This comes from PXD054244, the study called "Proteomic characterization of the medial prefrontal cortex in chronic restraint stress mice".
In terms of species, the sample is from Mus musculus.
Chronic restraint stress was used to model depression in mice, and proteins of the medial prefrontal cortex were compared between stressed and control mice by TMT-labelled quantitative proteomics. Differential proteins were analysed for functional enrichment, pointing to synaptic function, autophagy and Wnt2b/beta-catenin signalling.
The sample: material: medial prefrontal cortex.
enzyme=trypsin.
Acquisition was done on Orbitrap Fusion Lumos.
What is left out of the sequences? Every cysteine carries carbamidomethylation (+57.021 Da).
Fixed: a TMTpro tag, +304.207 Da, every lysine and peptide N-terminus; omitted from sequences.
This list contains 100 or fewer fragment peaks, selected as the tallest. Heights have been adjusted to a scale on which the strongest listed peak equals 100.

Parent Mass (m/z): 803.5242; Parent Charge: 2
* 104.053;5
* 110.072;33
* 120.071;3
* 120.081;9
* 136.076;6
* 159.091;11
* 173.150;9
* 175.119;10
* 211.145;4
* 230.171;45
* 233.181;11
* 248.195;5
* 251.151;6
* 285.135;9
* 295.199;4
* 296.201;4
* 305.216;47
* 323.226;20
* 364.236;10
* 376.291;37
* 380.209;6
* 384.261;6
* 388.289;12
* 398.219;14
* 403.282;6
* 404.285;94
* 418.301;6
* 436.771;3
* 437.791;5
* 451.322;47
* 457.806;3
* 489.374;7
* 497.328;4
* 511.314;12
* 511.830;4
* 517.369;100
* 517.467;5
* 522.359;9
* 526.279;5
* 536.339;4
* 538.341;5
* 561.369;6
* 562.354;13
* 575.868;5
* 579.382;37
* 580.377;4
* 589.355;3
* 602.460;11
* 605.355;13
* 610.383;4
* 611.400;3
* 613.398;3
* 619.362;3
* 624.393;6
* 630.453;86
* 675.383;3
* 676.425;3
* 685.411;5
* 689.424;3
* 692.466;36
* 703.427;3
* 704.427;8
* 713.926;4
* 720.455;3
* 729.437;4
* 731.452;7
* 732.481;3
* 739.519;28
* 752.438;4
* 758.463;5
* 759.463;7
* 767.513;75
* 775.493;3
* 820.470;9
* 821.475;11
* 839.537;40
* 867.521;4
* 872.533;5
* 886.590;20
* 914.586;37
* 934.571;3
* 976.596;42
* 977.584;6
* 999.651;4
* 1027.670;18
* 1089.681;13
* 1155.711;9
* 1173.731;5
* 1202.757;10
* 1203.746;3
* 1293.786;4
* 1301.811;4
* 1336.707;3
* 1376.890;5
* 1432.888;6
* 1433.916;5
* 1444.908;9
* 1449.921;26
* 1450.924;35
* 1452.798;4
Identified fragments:
451.32: y1+ +K
579.38: y2+ +Q
692.47: y3+ +I
839.54: y4+ +F
976.60: y5+ +H
1089.68: y6+ +L
1202.76: y7+ +L
404.29: b1+ +V
517.37: b2+ +L
630.45: b3+ +L
767.51: b4+ +H
384.26: b4++
914.59: b5+ +F
1027.67: b6+ +I
561.37: y2-H2O+
562.35: y2-NH3+
376.29: a1+
489.37: a2+
602.46: a3+
739.52: a4+
886.59: a5+
251.15: int. LH
285.14: int. HF
364.24: int. LLH
398.22: int. LHF
526.28: int. HFIQ
110.07: imm. H
120.08: imm. F
305.22: intact tag
Shortlist: {"VLLHFIQK": 0.99}
Molecular formula: C65[13C]14H130N14[15N]4O16 | Calculated monoisotopic mass: 1605.0263 Da | Intensity explained: 65% | Bond coverage: 7 of 7 | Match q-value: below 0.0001 | Precursor neutral mass: 1605.034 Da | Residues whose order the peaks leave open: none